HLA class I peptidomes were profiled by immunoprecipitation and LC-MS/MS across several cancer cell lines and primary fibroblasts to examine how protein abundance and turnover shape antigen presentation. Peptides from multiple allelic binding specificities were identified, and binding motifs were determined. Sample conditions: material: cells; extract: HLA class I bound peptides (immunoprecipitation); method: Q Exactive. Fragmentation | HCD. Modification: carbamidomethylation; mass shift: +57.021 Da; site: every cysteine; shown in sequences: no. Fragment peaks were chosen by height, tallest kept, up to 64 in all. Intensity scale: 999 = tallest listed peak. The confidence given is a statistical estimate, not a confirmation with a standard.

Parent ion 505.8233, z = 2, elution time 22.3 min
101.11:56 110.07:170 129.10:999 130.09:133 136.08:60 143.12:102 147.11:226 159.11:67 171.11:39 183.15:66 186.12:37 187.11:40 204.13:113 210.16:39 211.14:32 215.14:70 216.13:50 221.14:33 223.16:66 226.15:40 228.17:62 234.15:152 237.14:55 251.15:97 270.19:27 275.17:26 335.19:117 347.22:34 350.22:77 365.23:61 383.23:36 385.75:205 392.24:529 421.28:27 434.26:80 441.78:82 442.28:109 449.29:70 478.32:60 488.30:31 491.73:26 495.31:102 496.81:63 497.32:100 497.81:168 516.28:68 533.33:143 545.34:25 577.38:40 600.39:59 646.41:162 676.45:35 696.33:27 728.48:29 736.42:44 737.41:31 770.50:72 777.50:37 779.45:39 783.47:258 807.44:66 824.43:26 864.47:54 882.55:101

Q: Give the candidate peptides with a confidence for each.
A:
1. KVHIVVTSK	0.99

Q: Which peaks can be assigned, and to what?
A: 129.10 [y1-H2O], 392.24 [y7++], 783.47 [y7], 147.11 [y1], 110.07 [imm. H], 646.41 [y6], 234.15 [y2], 533.33 [y5], 130.09 [y1-NH3], 335.19 [y3], 882.55 [y8], 251.15 [int. HI], 441.78 [y8++], 434.26 [y4], 350.22 [int. VHI], 449.29 [int. VHIV], 223.16 [int. HI-CO], 496.81 [p-H2O++], 228.17 [b2], 365.23 [b3], 478.32 [b4], 101.11 [a1], 237.14 [int. VH], 216.13 [y2-H2O], 577.38 [b5], 210.16 [b2-H2O], 777.50 [b7], 383.23 [y7-H2O++], 676.45 [b6], 347.22 [b3-H2O], 211.14 [b2-NH3]

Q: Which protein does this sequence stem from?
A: Collagen alpha-1(XII) chain (COL12A1, Q99715), residues 2650 to 2658.

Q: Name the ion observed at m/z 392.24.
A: m/z 392.24 is due to y7++, that is, the last 7 residues (HIVVTSK), charge 2+.

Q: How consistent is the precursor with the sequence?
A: theoretical_mz=505.8215; error=+3.6 ppm.